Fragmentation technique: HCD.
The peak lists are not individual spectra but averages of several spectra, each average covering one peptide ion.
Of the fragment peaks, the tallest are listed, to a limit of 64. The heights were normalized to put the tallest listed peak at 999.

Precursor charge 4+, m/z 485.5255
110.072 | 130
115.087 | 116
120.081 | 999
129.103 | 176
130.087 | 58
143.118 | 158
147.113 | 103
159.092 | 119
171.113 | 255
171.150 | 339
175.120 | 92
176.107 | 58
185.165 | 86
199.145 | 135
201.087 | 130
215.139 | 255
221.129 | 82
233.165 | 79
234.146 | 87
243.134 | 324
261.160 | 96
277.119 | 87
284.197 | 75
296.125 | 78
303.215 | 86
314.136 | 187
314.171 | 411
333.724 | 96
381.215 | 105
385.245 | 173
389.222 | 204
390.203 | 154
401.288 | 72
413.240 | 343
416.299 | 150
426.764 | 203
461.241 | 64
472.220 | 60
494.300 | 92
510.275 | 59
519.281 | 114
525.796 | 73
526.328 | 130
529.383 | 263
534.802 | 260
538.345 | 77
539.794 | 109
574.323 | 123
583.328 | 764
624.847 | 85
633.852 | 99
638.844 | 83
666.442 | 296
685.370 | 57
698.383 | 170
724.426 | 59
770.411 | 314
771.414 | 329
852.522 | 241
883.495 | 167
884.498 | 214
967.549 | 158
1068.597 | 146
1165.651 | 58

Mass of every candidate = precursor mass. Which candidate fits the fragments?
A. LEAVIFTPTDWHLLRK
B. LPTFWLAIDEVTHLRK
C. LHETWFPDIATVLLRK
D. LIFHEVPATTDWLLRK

A: LEAVIFTPTDWHLLRK. Per candidate, the matched b and y ions number 19 for A, 4 for B, 4 for C and 4 for D.

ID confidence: 0.99
What each peak is: y_1 147.113; y_2 303.215; y_3 416.299; y_4 529.383; y_5 666.442; y_5(2+) 333.724; y_6 852.522; y_6(2+) 426.764; y_7 967.549; y_8 1068.597; y_8(2+) 534.802; y_9 1165.651; y_9(2+) 583.328; y_9(3+) 389.222; y_10(2+) 633.852; b_2 243.134; b_3 314.171; b_4 413.240; b_5 526.328; y_1-18 129.103; y_1-17 130.087; y_8-18(2+) 525.796; y_9-18(2+) 574.323; y_10-18(2+) 624.847; y_11-18(2+) 698.383; a_2 215.139; a_4 385.245; internal AV-28 143.118; internal AV 171.113; internal EA 201.087; internal IF-28 233.165; internal IF 261.160; internal AVI 284.197; internal PTD-18 296.125; internal PTD 314.136; Imm-H 110.072; Imm-F 120.081; Imm-W 159.092